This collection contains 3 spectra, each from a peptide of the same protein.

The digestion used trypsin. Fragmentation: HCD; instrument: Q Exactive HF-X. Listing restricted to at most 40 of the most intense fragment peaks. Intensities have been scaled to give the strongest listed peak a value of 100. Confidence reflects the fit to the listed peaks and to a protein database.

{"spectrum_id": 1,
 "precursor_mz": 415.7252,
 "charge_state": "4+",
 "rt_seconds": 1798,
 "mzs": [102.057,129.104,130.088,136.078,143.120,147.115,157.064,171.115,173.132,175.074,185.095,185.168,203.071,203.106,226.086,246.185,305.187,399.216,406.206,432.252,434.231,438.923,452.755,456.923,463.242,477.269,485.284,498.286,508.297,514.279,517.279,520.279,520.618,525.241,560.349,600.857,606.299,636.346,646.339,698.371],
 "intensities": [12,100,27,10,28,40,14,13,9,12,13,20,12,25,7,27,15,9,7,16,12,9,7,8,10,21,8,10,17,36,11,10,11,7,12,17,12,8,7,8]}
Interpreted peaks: y1-H2O 129.104 | y1 147.115 | y2 246.185 | y1-NH3 130.088 | a2 203.106 | y13 3+ 477.269 | y9 2+ 508.297 | y11 2+ 600.857 | y4 432.252 | y5 560.349 | Imm-E 102.057 | y14 3+ isotope 520.618 | y14 3+ 520.279 | y12 3+ 438.923
Leading candidate: TEDNGKLDQVKGEVK
Certainty: 99%

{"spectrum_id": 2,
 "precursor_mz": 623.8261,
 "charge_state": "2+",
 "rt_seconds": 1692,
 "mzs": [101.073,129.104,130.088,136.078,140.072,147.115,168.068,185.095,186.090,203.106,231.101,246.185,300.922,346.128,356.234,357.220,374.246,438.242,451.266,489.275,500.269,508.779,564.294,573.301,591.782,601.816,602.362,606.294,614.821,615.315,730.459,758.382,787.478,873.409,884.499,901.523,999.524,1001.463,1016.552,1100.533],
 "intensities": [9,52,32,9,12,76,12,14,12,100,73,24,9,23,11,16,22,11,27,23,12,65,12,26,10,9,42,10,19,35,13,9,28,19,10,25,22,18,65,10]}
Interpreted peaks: a2 203.106 | y1 147.115 | b2 231.101 | y9 2+ 508.779 | y9 1016.552 | y1-H2O 129.104 | y5 602.362 | parent-NH3 2+ 615.315 | y1-NH3 130.088 | y7 787.478 | y8 2+ 451.266 | y10 2+ 573.301 | y8 901.523 | y2 246.185 | y4 489.275 | b3 346.128 | y3 374.246 | y9-NH3 999.524 | parent-H2O 2+ 614.821 | b8 873.409 | b9 1001.463 | y3-NH3 357.220 | y6 730.459 | y10-H2O 2+ 564.294 | y9-NH3 2+ 500.269 | y3-H2O 356.234 | b10 1100.533 | y8-NH3 884.499 | Imm-Q 101.073 | b7 758.382
Leading candidate: TEDNGKLDQVK
Certainty: 99%

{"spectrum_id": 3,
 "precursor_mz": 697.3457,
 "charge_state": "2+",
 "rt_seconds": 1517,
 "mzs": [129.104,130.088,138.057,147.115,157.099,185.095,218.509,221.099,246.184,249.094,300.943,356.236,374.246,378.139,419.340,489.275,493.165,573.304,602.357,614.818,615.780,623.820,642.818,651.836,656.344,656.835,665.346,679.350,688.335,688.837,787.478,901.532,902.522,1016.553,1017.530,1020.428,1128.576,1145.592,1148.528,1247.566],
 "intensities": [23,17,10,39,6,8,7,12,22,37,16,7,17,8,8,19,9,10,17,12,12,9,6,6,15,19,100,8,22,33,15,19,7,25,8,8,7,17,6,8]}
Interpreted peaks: parent-CH4SO 2+ 665.346 | y1 147.115 | b2 249.094 | parent-NH3 2+ 688.837 | y9 1016.553 | y1-H2O 129.104 | y2 246.184 | parent-H2O 2+ 688.335 | y8 901.532 | y4 489.275 | y5 602.357 | y3 374.246 | y10 1145.592 | y1-NH3 130.088 | y7 787.478 | y11-H2O 2+ 614.818 | a2 221.099 | b11-NH3 2+ 615.780 | y10 2+ 573.304 | b4 493.165 | y11 2+ 623.820 | b9 1020.428 | b3 378.139 | b2-CH4SO 185.095 | b11 1247.566 | y3-H2O 356.236 | y10-NH3 1128.576
Leading candidate: M(ox)TEDNGKLDQVK
Certainty: 99%

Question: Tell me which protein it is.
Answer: CsbD family protein (CKN69_06385, A0A2R8A3H7, Carnobacterium divergens).

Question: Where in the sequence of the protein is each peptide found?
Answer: MTEDNGKLDQVK (1-12), TEDNGKLDQVK (2-12), TEDNGKLDQVKGEVK (2-16).

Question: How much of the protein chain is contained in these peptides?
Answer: 16 of 63 residues (25%).